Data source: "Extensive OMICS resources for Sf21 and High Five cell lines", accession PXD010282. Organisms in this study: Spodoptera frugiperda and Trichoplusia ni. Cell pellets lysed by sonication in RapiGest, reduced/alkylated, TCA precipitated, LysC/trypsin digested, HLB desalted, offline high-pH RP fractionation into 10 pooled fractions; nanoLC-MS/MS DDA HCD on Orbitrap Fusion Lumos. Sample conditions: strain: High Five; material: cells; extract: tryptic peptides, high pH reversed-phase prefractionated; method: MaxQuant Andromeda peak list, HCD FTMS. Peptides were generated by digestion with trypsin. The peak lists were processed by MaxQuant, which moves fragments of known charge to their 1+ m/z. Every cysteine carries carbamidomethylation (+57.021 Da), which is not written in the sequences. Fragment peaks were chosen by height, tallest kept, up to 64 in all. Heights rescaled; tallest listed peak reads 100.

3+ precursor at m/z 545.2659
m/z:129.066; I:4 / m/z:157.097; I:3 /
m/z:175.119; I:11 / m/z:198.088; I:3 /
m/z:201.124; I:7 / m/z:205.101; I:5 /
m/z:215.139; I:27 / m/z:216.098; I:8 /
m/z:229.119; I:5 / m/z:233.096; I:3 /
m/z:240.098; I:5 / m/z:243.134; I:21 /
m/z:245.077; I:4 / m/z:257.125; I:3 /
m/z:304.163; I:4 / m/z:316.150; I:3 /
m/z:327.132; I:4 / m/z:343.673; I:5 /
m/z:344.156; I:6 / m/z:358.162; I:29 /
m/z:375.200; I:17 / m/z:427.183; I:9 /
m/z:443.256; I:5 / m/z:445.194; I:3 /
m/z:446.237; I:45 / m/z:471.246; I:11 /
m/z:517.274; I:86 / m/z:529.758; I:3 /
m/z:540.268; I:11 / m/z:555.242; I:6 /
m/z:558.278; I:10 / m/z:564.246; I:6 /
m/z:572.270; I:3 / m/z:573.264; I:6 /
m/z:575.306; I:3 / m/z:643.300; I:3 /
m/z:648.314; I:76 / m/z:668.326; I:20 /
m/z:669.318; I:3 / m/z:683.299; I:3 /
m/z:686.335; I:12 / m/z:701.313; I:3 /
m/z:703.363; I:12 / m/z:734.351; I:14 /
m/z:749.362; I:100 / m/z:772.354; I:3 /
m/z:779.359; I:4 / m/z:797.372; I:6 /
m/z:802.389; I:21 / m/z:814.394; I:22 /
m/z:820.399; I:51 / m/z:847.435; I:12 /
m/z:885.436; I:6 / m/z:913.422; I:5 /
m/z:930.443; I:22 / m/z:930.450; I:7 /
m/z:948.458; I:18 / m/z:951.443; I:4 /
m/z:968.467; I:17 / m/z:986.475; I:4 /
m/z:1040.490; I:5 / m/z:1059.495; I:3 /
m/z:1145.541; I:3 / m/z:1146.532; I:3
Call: IEDLSQQATMAAAER [99%]
Intensity explained: 84%
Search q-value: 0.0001
Stretches of unproven order: I1-E2
Annotated peaks: y1 +R = 175.119, y2 +E = 304.163, y3 +A = 375.200, y4 +A = 446.237, y5 +A = 517.274, y6 +M = 648.314, y7 +T = 749.362, y8 +A = 820.399, y9 +Q = 948.458, b2 +IE = 243.134, b3 +D = 358.162, b4 +L = 471.246, b5 +S = 558.278, b6 +Q = 686.335, b7 +Q = 814.394, b8 +A = 885.436, b9 +T = 986.475, y6-NH3^2+ = 316.150, y8-H2O = 802.389, y9-H2O = 930.443, y10-NH3 = 1059.495, y10-H2O^2+ = 529.758, y11-H2O = 1145.541, y11-NH3 = 1146.532, b5-H2O = 540.268, b6-H2O = 668.326, b7-NH3 = 797.372, b9-H2O = 968.467, a2 = 215.139, int(SQ-H2O) = 198.088, int(LS) = 201.124, int(TM-CO) = 205.101, int(SQ) = 216.098, int(DL) = 229.119, int(TM) = 233.096, int(ED) = 245.077, int(QQ) = 257.125, int(SQQ) = 344.156, int(EDLS) = 445.194